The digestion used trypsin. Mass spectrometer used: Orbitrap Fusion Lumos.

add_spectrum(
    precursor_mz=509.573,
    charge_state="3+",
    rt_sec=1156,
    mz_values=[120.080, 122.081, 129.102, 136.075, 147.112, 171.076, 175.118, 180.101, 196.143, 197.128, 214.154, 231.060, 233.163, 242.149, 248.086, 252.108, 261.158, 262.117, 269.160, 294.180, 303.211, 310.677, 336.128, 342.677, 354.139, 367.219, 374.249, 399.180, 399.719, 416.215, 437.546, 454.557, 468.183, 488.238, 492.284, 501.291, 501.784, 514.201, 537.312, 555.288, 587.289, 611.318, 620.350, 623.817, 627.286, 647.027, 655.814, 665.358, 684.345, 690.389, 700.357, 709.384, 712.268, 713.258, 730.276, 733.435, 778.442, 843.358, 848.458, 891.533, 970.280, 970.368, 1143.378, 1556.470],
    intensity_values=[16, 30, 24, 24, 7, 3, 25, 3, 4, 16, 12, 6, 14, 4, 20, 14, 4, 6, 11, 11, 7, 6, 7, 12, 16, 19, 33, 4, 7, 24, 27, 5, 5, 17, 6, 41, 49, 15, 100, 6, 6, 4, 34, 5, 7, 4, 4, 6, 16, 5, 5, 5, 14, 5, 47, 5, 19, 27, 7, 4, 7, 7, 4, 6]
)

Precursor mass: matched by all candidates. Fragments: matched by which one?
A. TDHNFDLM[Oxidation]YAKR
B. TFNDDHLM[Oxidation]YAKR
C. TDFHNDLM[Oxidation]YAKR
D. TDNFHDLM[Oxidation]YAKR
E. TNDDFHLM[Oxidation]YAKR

A, which is TDHNFDLM[Oxidation]YAKR. Matching the b and y ions to the spectrum gives 13 for A, 9 for B, 10 for C, 10 for D and 9 for E.

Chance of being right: 99%
Annotation: y1 at 175.118 | y2 at 303.211 | y3 at 374.249 | y4 at 537.312 | y4^2 at 269.160 | y5 at 684.345 | y5^2 at 342.677 | y9^2 at 587.289 | y10^2 at 655.814 | y10^3 at 437.546 | b3 at 354.139 | b4 at 468.183 | b6 at 730.276 | b7 at 843.358 | y5-CH4SO at 620.350 | y5-CH4SO^2 at 310.677 | y6-CH4SO at 733.435 | y7-CH4SO at 848.458 | y9-CH4SO^2 at 555.288 | y10-CH4SO^2 at 623.817 | b3-H2O at 336.128 | b6-H2O at 712.268 | precursor-CH4SO^3 at 488.238 | internal HN at 252.108 | internal NF at 262.117 | internal DHNF at 514.201 | F immonium at 120.080 | Y immonium at 136.075